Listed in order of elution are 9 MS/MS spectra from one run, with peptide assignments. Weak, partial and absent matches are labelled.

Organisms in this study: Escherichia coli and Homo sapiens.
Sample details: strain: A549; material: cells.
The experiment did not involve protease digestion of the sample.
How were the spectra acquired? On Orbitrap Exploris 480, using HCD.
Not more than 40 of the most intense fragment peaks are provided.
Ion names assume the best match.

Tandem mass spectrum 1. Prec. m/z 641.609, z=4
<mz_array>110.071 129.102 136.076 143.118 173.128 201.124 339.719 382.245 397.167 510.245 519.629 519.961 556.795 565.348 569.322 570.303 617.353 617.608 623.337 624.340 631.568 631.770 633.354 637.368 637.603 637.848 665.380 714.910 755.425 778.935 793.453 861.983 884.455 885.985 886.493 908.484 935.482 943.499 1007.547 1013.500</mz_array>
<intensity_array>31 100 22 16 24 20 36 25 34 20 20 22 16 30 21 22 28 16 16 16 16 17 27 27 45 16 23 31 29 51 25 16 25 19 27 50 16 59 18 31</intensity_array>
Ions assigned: 136.076 = imm Y | 339.719 = y5++ | 519.629 = b14+++ | 519.961 = b14+++ isotope | 565.348 = y4 | 665.380 = b12++ | 714.910 = b13++ | 778.935 = b14++ | 793.453 = y6 | 885.985 = b16++ | 886.493 = b16++ isotope | 908.484 = y7 | 943.499 = b17++ | 1007.547 = y8
ID: ASLVCRKRKGTEVQVDDIKRVY
Chance of being right: 90%
PTMs: none
Cleavages seen: 7 of 21
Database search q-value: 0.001
Species: Homo sapiens

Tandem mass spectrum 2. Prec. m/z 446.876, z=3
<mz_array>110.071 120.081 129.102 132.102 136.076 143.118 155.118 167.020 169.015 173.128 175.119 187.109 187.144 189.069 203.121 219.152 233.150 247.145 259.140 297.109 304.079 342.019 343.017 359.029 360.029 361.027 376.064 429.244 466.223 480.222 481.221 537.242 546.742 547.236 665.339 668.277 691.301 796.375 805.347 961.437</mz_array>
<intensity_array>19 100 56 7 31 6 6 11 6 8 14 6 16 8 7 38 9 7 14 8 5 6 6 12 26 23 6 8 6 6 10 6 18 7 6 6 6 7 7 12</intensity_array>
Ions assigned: 110.071 = imm H | 120.081 = imm F | 136.076 = imm Y | 189.069 = internal-MG | 219.152 = a2 | 247.145 = b2 | 297.109 = y2 | 480.222 = internal-VNHE | 481.221 = y8++ | 546.742 = y9++ | 691.301 = y5 | 805.347 = y6 | 961.437 = y8
ID: FVMGVNHEKYD
Chance of being right: 99%
PTMs: none
Cleavages seen: 5 of 10
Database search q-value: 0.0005
Species: Homo sapiens

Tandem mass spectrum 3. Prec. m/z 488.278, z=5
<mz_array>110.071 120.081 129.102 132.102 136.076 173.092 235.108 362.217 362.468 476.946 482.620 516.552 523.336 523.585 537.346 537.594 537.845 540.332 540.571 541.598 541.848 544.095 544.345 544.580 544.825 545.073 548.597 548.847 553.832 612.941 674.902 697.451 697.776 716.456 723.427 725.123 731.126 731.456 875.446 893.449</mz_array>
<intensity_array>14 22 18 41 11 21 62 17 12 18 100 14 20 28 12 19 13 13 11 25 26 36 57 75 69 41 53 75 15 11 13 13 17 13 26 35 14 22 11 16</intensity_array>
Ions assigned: 120.081 = imm F | 136.076 = imm Y | 235.108 = a2 | 482.620 = y12+++ | 544.825 = y9-H2O++ | 553.832 = y9++ | 674.902 = y11++ | 723.427 = y12++ | 875.446 = b7-H2O | 893.449 = b7
ID: DFLRPYTVPNKKGTRLGRYR
Chance of being right: 60%

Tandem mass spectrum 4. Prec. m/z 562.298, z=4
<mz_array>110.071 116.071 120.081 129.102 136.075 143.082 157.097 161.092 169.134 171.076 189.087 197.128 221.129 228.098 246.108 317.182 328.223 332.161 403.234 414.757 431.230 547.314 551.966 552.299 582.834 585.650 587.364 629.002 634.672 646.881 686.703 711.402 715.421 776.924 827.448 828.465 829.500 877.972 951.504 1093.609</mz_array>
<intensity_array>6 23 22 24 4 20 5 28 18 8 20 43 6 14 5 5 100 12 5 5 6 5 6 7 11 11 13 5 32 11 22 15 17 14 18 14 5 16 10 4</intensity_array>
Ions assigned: 110.071 = imm H | 120.081 = imm F | 129.102 = internal-GV-CO | 157.097 = internal-GV | 161.092 = a2 | 171.076 = b2-H2O | 189.087 = b2 | 228.098 = b3-H2O | 246.108 = b3 | 414.757 = y8++ | 547.314 = y11++ | 551.966 = y16+++ | 552.299 = y16+++ isotope | 582.834 = y12++ | 585.650 = y17+++ | 587.364 = y6 | 634.672 = y18+++ | 646.881 = y13++ | 686.703 = y20+++ | 711.402 = y14++ | 715.421 = y7 | 776.924 = y15++ | 827.448 = y16++ | 877.972 = y17++ | 951.504 = y18++
ID: STGVFTTMEKAGAHLQGGAKRV
Chance of being right: 99%
PTMs: none
Cleavages seen: 13 of 21
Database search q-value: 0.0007
Species: Homo sapiens

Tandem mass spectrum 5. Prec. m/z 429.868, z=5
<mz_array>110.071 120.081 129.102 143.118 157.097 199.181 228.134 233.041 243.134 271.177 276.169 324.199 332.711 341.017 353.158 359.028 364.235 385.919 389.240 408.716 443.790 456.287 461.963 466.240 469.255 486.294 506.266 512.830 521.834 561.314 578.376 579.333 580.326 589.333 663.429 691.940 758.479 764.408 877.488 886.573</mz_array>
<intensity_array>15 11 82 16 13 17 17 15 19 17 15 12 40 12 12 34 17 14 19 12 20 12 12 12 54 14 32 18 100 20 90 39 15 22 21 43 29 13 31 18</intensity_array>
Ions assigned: 110.071 = imm H | 129.102 = internal-GV-CO | 157.097 = internal-GV | 199.181 = a2 | 228.134 = internal-GGI | 243.134 = y2-H2O | 353.158 = internal-HQS | 364.235 = b3 | 385.919 = y11+++ | 389.240 = y3 | 443.790 = y8++ | 466.240 = internal-IHQS | 512.830 = y10-H2O++ | 521.834 = y10++ | 561.314 = b5-H2O | 578.376 = y11++ | 663.429 = y13++ | 691.940 = y14++ | 758.479 = y7 | 877.488 = b9 | 886.573 = y8
ID: LIHQSLAGGIIGVKGAKIKEL
Chance of being right: 99%
PTMs: none
Cleavages seen: 9 of 20
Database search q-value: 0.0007
Species: Homo sapiens

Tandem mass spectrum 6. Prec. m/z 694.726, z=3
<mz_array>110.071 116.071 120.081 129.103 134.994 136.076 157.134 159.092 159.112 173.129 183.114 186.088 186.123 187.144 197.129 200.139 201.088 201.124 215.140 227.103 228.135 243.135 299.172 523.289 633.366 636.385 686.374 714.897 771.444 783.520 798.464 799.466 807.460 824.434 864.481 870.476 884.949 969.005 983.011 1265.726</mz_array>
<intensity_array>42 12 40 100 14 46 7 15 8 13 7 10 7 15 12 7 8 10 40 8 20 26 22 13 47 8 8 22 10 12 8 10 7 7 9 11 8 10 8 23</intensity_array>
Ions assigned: 136.076 = imm Y | 201.088 = y2-NH3 | 215.140 = a2 | 243.135 = b2 | 299.172 = internal-INA | 523.289 = b5-H2O | 633.366 = y12++ | 714.897 = y13++ | 771.444 = y14++ | 1265.726 = y12
ID: ELINALYPEGQAPVKKIQA
Chance of being right: 90%
PTMs: none
Cleavages seen: 4 of 18
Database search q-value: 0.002
Species: Homo sapiens

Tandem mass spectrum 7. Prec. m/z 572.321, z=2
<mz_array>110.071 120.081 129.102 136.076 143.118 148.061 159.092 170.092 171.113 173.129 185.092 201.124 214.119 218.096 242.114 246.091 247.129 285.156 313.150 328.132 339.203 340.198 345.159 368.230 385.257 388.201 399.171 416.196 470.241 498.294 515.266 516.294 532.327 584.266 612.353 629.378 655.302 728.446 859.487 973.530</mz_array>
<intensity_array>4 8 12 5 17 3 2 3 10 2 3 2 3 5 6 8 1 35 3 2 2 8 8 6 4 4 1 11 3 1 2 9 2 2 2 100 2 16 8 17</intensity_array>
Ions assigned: 120.081 = imm F | 143.118 = a2 | 171.113 = b2 | 214.119 = internal-VN | 218.096 = internal-NM-CO | 246.091 = internal-NM | 285.156 = b3 | 345.159 = internal-VNM | 368.230 = y3-NH3 | 385.257 = y3 | 388.201 = a4 | 399.171 = b4-NH3 | 416.196 = b4 | 515.266 = b5 | 532.327 = y4 | 612.353 = y5-NH3 | 629.378 = y5 | 728.446 = y6 | 859.487 = y7 | 973.530 = y8
ID: AVNMVPFPRL
Chance of being right: 99%
PTMs: none
Cleavages seen: 6 of 9
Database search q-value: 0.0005

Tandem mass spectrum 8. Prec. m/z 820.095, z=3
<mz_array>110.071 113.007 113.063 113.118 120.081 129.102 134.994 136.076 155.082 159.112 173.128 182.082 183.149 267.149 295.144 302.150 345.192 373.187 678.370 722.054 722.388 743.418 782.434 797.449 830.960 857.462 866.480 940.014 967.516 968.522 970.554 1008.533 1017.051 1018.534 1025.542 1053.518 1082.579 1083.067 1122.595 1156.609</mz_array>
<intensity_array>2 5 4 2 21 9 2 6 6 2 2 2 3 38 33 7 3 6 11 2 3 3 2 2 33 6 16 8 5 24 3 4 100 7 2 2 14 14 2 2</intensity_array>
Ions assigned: 120.081 = imm F | 136.076 = imm Y | 155.082 = internal-PG | 267.149 = a2 | 295.144 = b2 | 302.150 = internal-PGF | 373.187 = internal-PGFA | 678.370 = y19+++ | 722.054 = y20+++ | 722.388 = y20+++ isotope | 782.434 = y14++ | 830.960 = y15++ | 866.480 = y16++ | 940.014 = y17++ | 968.522 = y18++ | 1008.533 = y19-NH3++ | 1017.051 = y19++ | 1082.579 = y20++ | 1122.595 = y10
ID: FFMPGFAPLTARGSQQYRALTV
Chance of being right: 90%
PTMs: none
Cleavages seen: 8 of 21
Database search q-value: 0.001
Species: Homo sapiens

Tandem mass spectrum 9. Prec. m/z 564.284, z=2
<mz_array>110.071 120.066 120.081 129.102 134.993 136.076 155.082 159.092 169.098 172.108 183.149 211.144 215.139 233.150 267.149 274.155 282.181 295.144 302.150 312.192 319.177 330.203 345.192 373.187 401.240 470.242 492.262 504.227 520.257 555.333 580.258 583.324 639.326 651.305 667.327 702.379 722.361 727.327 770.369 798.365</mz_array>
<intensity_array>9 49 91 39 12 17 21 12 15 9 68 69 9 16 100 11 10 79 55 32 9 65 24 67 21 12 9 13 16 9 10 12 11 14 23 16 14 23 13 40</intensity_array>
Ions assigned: 120.066 = y1 | 120.081 = imm F | 155.082 = internal-PG | 169.098 = internal-AP | 183.149 = internal-PL-CO | 211.144 = internal-PL | 215.139 = y2-H2O | 233.150 = y2 | 267.149 = a2 | 282.181 = internal-APL | 295.144 = b2 | 302.150 = internal-PGF | 312.192 = y3-H2O | 330.203 = y3 | 373.187 = internal-PGFA | 401.240 = y4 | 470.242 = internal-PGFAP | 580.258 = b5 | 583.324 = internal-PGFAPL | 702.379 = y7 | 727.327 = b6 | 770.369 = a7 | 798.365 = b7
ID: FFMPGFAPLT
Chance of being right: 99%
PTMs: none
Cleavages seen: 7 of 9
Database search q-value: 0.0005